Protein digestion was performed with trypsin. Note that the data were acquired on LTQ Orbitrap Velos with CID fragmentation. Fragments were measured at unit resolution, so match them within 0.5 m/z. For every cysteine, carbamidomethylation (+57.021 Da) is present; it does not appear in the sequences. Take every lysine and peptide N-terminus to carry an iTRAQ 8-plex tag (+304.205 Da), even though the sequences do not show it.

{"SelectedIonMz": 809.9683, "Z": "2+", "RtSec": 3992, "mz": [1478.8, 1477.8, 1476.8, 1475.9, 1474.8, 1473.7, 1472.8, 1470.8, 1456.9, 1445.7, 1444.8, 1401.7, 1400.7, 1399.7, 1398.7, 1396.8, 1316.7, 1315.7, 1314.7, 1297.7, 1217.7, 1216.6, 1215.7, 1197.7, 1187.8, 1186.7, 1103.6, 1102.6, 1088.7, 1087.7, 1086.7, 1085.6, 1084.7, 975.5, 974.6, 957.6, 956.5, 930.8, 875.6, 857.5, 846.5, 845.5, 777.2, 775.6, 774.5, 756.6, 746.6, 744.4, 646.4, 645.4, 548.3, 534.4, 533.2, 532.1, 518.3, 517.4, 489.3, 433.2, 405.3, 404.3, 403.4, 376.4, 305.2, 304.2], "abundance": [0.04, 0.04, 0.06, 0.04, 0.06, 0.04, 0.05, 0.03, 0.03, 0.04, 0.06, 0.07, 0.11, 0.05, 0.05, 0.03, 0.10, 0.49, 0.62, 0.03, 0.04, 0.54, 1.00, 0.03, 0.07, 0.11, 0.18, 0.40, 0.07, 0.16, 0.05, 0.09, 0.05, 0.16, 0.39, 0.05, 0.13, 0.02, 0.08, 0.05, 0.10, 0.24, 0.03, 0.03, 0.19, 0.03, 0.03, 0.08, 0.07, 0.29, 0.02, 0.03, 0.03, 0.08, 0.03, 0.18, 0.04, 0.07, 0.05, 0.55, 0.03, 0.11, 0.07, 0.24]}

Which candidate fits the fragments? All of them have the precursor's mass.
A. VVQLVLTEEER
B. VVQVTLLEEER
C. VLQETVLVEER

The answer is C. Compare the matched b and y ions: 10 for A, 7 for B and 17 for C.

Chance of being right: 0.99
Fragment ions: 304.2 y2+, 376.4 a1+, 404.3 b1+, 405.3 b1+ isotope, 433.2 y3+, 489.3 a2+, 517.4 b2+, 518.3 b2+ isotope, 645.4 b3+ or y5+, 744.4 y6+, 746.6 a4+, 774.5 b4+, 775.6 b4+ isotope, 845.5 y7+, 846.5 y7+ isotope, 857.5 b5-H2O+, 875.6 b5+, 956.5 b6-H2O+ or y8-H2O+, 974.6 y8+ or b6+, 1084.7 y9-H2O+, 1085.6 y9-NH3+, 1086.7 y9-NH3+ isotope, 1087.7 b7+, 1088.7 b7+ isotope, 1102.6 y9+, 1103.6 y9+ isotope, 1186.7 b8+, 1187.8 b8+ isotope, 1197.7 y10-H2O+, 1215.7 y10+, 1216.6 y10+ isotope, 1297.7 b9-H2O+, 1444.8 b10+, 1445.7 b10+ isotope